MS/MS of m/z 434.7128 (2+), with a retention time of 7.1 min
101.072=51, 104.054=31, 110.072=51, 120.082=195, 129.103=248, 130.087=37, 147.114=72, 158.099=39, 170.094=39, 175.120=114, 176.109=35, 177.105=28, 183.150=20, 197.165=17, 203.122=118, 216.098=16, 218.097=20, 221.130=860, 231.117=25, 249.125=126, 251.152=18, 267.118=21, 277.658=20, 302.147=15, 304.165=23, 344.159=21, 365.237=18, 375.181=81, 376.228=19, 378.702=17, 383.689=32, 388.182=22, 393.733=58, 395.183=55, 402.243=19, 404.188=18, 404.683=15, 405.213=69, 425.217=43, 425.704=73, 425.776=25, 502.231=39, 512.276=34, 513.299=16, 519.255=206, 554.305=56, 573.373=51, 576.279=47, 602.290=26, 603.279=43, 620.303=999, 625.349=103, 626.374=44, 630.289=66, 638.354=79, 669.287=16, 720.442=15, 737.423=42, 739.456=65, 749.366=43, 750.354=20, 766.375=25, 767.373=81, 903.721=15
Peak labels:
175.120 → y1 +R
304.165 → y2 +E
405.213 → y3 +T
519.255 → y4 +N
620.303 → y5 +T
767.373 → y6 +F
249.125 → b2 +TF
388.182 → y3-NH3
502.231 → y4-NH3
602.290 → y5-H2O
603.279 → y5-NH3
749.366 → y6-H2O
375.181 → y6-H2O²⁺
231.117 → b2-H2O
221.130 → a2
216.098 → int(TN)
120.082 → immonium F
Candidates, best first:
1. TFTNTER: 0.99
Modified residues: none
Molecular formula: C36H57N11O14
Error: +2.8 ppm
Cleavages seen: 6 of 6
Protein: Formate dehydrogenase (DEACI_0613, A0A8S0WMR2)
Protein positions: 309-315
Precursor neutral mass: 867.411 Da
Peptide ends: one end was not made by the enzyme
Order not fixed by the main ion series: none

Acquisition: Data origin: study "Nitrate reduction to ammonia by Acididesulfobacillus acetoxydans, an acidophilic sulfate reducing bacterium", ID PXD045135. The sample originates from Acididesulfobacillus acetoxydans. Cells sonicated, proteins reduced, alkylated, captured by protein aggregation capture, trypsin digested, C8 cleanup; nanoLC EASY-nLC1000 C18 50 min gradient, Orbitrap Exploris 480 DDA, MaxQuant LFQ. Proteolysis: trypsin. Instrument = Orbitrap Exploris 480; fragmentation = HCD.